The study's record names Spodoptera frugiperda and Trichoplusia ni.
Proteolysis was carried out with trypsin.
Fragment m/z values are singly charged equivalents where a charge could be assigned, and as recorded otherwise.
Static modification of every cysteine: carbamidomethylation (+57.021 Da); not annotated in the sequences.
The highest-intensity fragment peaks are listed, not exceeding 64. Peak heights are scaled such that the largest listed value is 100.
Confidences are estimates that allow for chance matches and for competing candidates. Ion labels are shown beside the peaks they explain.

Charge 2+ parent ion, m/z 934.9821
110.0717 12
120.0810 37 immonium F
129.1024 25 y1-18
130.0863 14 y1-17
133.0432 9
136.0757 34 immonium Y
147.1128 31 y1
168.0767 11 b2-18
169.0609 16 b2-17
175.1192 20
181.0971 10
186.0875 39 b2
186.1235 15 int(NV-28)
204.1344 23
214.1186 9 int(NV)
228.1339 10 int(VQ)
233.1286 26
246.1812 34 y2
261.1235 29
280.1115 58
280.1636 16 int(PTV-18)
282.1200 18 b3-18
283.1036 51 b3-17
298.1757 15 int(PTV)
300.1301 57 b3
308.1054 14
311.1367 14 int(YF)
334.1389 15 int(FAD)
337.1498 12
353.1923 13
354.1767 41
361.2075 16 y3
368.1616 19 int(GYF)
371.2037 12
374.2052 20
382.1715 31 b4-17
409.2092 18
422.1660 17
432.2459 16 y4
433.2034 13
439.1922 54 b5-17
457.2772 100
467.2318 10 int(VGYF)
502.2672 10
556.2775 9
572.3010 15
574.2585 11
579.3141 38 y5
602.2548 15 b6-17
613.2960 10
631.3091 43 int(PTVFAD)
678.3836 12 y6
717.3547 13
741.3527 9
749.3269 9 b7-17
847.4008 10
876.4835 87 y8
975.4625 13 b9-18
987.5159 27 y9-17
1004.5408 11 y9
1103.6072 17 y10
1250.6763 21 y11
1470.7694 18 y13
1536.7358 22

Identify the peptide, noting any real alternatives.
QGNVGYFVQPTVFADVK 0.99